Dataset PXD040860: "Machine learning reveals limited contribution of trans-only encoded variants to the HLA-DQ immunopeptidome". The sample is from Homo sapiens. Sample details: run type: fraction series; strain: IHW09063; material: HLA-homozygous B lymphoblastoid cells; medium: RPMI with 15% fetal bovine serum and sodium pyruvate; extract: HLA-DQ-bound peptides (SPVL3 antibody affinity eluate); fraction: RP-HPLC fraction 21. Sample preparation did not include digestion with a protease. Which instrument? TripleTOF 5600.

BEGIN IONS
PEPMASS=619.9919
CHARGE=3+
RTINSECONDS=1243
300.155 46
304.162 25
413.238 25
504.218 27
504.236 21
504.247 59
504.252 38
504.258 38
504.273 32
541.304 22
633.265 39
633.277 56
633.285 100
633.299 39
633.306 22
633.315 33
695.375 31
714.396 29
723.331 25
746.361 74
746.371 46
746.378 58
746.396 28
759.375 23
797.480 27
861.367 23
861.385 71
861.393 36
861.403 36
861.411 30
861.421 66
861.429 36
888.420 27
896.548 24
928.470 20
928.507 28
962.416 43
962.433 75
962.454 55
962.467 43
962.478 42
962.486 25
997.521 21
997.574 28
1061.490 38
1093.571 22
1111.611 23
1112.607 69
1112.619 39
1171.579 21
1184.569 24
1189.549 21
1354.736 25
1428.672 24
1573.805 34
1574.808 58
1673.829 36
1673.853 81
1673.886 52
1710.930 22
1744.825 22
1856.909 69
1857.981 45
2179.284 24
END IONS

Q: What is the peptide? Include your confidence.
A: LADLQKQVTDLEAERE
Confidence in the match: 0.99
Lower-ranked matches: none found

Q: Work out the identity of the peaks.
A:
mz,ion
304.162,y2+ +RE
504.236,y4+ +AE
633.285,y5+ +E
746.371,y6+ +L
861.393,y7+ +D
962.433,y8+ +T
1061.490,y9+ +V
1189.549,y10+ +Q
1673.829,y14+
1744.825,y15+ +A
300.155,b3+ +LAD
413.238,b4+ +L
541.304,b5+ +Q
797.480,b7+ +KQ
896.548,b8+ +V
997.574,b9+ +T
1112.607,b10+ +D
1354.736,b12+ +LE
1710.930,b15+ +AER
1171.579,y10-H2O+
1428.672,y12-NH3+
1857.981,precursor+

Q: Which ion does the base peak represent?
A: At m/z 633.285 the ion is y5+, which denotes the last 5 residues (EAERE), charge 1+.